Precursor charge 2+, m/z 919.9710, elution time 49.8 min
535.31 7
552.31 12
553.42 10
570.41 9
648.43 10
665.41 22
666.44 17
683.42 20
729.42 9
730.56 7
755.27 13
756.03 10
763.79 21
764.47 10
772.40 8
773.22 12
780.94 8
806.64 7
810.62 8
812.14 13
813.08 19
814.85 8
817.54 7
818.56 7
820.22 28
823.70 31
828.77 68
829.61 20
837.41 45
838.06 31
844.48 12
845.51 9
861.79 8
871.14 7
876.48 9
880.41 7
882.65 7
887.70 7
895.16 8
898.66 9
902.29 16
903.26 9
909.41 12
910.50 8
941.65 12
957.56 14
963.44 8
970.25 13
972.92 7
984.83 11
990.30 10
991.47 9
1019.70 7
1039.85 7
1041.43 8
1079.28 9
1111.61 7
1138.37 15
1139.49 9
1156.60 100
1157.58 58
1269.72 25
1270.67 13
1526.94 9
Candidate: TLNQLLPNQFNKDFF
Probability correct: 0.99
Other possibilities: none close
Mods: none
Formula: C86H127N21O24
Calculated monoisotopic mass: 1837.9363 Da
Intensity explained: 36%
Backbone bonds with an ion: 6 of 14
Protein: Cytidine deaminase (cdd, Q4AAH7)
Protein's organism: Mesomycoplasma hyopneumoniae
Order taken from the database: T1-L2, N3-L5, P7-Q9, F10-D13
Peak assignments:
535.31 7 n/a
552.31 12 b5-H2O
553.42 10 n/a
570.41 9 b5
648.43 10 n/a
665.41 22 b6-H2O
666.44 17 n/a
683.42 20 b6
729.42 9 n/a
730.56 7 n/a
755.27 13 n/a
756.03 10 n/a
763.79 21 n/a
764.47 10 n/a
772.40 8 n/a
773.22 12 n/a
780.94 8 n/a
806.64 7 n/a
810.62 8 n/a
812.14 13 n/a
813.08 19 y13^2
814.85 8 n/a
817.54 7 y6
818.56 7 n/a
820.22 28 n/a
823.70 31 n/a
828.77 68 n/a
829.61 20 n/a
837.41 45 b14^2
838.06 31 n/a
844.48 12 n/a
845.51 9 n/a
861.79 8 n/a
871.14 7 n/a
876.48 9 b8-H2O
880.41 7 n/a
882.65 7 n/a
887.70 7 n/a
895.16 8 n/a
898.66 9 n/a
902.29 16 n/a
903.26 9 n/a
909.41 12 n/a
910.50 8 n/a
941.65 12 n/a
957.56 14 n/a
963.44 8 n/a
970.25 13 n/a
972.92 7 n/a
984.83 11 n/a
990.30 10 n/a
991.47 9 n/a
1019.70 7 n/a
1039.85 7 n/a
1041.43 8 y8-H2O
1079.28 9 n/a
1111.61 7 n/a
1138.37 15 n/a
1139.49 9 n/a
1156.60 100 y9
1157.58 58 y9+i
1269.72 25 y10
1270.67 13 y10+i
1526.94 9 b13

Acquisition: Species listed for the study: Mesomycoplasma hyopneumoniae J and Mesomycoplasma hyopneumoniae 7448. The sample: strain: 7448; treatment: control (no stress). Peptides were generated by digestion with trypsin. Mass spectrometer: LTQ Orbitrap Elite. Fragmentation method: CID. Fragment masses are of low resolution, good to about 0.5 m/z.